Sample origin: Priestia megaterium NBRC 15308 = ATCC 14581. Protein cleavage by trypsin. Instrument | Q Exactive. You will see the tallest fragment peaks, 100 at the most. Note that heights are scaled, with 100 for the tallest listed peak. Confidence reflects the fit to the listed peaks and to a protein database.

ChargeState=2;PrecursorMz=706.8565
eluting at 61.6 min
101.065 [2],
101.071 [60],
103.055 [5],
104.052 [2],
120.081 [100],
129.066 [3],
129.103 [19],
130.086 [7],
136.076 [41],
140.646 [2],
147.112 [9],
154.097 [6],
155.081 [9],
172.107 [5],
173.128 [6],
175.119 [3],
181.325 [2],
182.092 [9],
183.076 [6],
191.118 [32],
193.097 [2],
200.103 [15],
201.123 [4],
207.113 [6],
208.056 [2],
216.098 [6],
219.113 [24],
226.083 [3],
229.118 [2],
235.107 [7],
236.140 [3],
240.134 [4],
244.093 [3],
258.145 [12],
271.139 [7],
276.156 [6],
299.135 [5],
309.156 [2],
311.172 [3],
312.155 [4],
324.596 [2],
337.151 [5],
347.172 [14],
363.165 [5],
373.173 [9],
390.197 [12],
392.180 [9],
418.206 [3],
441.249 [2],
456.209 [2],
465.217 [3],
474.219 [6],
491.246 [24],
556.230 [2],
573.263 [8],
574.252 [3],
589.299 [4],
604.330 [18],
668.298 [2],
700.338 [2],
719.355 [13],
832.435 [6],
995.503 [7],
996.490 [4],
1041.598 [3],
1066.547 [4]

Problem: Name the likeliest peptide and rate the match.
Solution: FAQAYLDITNEK
ID confidence: 99%
Also possible: none in contention

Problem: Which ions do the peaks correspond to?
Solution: {"y1": 147.112, "y2": 276.156, "y3": 390.197, "y4": 491.246, "y5": 604.330, "y6": 719.355, "y7": 832.435, "y8": 995.503, "y9": 1066.547, "b2": 219.113, "b3": 347.172, "b4": 418.206, "y1-H2O": 129.103, "y1-NH3": 130.086, "y2-H2O": 258.145, "y3-NH3": 373.173, "y4-NH3": 474.219, "y10-NH3 2+": 589.299, "a2": 191.118, "int AQ-CO": 172.107, "int AQ": 200.103, "int LD-CO": 201.123, "int AY-CO": 207.113, "int TN": 216.098, "int NE-H2O": 226.083, "int LD": 229.118, "int AY": 235.107, "int NE": 244.093, "int AQA": 271.139, "int QAY": 363.165, "int YLD": 392.180, "immonium Q": 101.071, "immonium F": 120.081, "immonium Y": 136.076}

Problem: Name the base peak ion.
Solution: The ion immonium F gives the peak at m/z 120.081; it corresponds to the immonium ion of phenylalanine.

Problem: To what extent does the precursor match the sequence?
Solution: Since the calculated m/z is 706.8564, the error works out to +0.1 ppm.